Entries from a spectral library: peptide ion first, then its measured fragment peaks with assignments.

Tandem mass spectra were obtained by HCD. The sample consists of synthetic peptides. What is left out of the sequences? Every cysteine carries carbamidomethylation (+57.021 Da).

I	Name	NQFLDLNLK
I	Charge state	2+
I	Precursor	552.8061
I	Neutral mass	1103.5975
mass;abundance (%);annotation
115.051;1;
120.081;2;imm(F)
132.077;14;
147.112;4;y1
200.748;1;
209.056;3;
215.113;3;a2
226.082;17;b2-NH3
243.109;69;b2
247.127;1;
260.197;2;y2
310.819;1;
312.378;1;
328.129;1;
345.154;1;
356.125;2;
370.816;1;
373.151;3;b3-NH3
374.237;5;y3
390.177;19;b3
410.906;1;
431.755;1;y7(2+)
458.240;1;
459.701;1;
486.229;2;b4-NH3
486.778;4;y8-H2O(2+)
487.332;6;
495.782;6;y8(2+)
503.262;4;b4
514.777;2;
526.776;2;
527.270;4;
535.288;30;
535.780;49;
543.806;5;precursor-H2O(2+)
544.294;19;precursor-NH3(2+)
584.234;1;
601.265;1;b5-NH3
602.350;21;y5
643.867;1;
715.436;34;y6
731.383;1;
862.502;100;y7
973.525;1;y8-NH3
1000.550;6;
1062.695;1;
1084.496;1;
1106.901;1;
P(correct): 99%

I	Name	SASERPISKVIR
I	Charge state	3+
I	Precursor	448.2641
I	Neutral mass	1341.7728
mass;abundance (%);annotation
110.071;2;
120.081;2;
129.102;5;
131.081;19;a2
136.076;1;
147.113;2;
152.082;2;
159.076;13;b2
175.119;2;y1
180.077;3;
249.099;1;
288.202;1;y2
301.702;2;y5(2+)
330.185;1;
357.200;1;
362.690;3;
387.271;5;y3
395.574;2;y10(3+)
404.550;2;
419.254;5;y11(3+)
441.561;12;
442.261;17;precursor-H2O(3+)
480.750;2;
481.251;3;
484.822;3;y8(2+)
515.365;1;y4
536.792;1;
537.293;2;
537.793;5;
547.801;2;
549.342;6;y9(2+)
569.256;2;
581.316;3;
583.853;2;y10-H2O(2+)
584.349;3;y10-NH3(2+)
592.858;100;y10(2+)
602.396;2;y5
628.377;13;y11(2+)
670.350;1;
682.340;1;
741.385;1;b7
P(correct): 99%